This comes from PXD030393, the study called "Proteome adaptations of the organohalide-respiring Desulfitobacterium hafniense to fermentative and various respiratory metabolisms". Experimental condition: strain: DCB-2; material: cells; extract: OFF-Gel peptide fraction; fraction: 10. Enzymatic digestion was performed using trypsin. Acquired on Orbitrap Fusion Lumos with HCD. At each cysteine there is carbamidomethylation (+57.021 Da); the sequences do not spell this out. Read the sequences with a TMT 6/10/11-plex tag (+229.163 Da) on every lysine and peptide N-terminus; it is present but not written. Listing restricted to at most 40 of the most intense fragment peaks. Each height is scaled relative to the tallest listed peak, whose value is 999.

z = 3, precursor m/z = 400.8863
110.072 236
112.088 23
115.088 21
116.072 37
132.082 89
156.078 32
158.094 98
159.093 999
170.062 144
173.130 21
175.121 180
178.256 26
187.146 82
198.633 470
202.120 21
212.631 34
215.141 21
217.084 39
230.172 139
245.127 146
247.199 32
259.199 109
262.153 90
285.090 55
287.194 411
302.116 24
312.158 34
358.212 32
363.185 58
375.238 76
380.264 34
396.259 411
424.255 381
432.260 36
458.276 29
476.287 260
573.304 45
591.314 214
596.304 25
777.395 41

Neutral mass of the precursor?
1199.637 Da, the result of (m/z minus 1.00728) times 3.

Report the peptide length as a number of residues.
The peptide has 8 residues.

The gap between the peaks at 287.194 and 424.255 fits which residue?
Difference 137.061, in line with histidine (H) (residue mass 137.059).

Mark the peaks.
ion	m/z
y1	175.12
y2	262.15
y3	375.24
y4	476.29
y5	591.31
y6	777.40
b1	287.19
b2	424.26
b2(2+)	212.63
b4(2+)	363.19
y1-17	158.09
y2-17	245.13
y3-17	358.21
y4-18	458.28
y5-18	573.30
a1	259.20
a2	396.26
internal TL-28	187.15
internal TL	215.14
internal DT	217.08
internal WD	302.12
imm. H	110.07
imm. R-17	112.09
imm. W	159.09
tag ion	230.17

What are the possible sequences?
  GHWDTLSR (prob. 99%)

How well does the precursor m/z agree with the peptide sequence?
+10.0 ppm, based on a calculated m/z of 400.8823.

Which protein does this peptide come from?
Nudix hydrolase domain-containing protein (Dhaf_3823, B8FRS9), residues 170 to 177.

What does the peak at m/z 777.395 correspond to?
The ion observed at m/z 777.395 is y6. It represents the last 6 residues (WDTLSR), charge 1+.

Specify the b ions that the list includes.
b1, b2 and b4.